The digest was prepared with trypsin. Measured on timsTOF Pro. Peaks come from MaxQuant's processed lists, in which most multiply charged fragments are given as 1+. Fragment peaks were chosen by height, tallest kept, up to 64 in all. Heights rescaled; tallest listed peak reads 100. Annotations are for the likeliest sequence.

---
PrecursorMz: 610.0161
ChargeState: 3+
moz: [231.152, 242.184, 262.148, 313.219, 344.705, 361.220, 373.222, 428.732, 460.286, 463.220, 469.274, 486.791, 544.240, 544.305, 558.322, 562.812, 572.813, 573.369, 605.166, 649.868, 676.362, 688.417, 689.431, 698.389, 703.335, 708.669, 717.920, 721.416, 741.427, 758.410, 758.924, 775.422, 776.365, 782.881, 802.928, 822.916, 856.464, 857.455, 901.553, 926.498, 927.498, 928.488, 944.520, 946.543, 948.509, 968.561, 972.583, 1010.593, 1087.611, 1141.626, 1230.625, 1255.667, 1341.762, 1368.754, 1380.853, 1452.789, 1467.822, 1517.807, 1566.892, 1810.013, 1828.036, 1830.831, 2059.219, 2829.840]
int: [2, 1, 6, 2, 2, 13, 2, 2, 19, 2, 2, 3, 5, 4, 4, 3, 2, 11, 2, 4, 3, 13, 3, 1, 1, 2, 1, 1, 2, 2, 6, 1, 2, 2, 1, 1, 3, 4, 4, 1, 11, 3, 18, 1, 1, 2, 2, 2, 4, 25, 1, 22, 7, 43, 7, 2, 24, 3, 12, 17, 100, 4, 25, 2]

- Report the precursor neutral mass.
  1827.026 Da, found by subtracting 1.00728 from the m/z and multiplying the difference by 3.

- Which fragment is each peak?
  1828.036 prec, 1368.754 b12, 1141.626 b10, 1467.822 b13, 1255.667 b11, 460.286 y4, 361.220 y3, 1566.892 b14, 927.498 b9, 573.369 y5, 262.148 y2, 544.240 int(PSLMD), 544.305 y9++, 901.553 y7, 1087.611 y9, 486.791 y8++, 676.362 b12-NH3++, 562.812 b10-NH3++, 856.464 b8, 428.732 b8++, 741.427 b7, 972.583 y8, 313.219 b3, 758.410 y13++, 775.422 b14-NH3++, 242.184 b2

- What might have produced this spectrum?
  KLAPSLMDAK[hydroxyisobutyryl]NLVVSR - 90%

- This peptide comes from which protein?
  Glycine N-acyltransferase-like protein Keg1 (Keg1, Q9DCY0), residues 141 to 156.

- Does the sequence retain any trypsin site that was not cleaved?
  1 (after K1).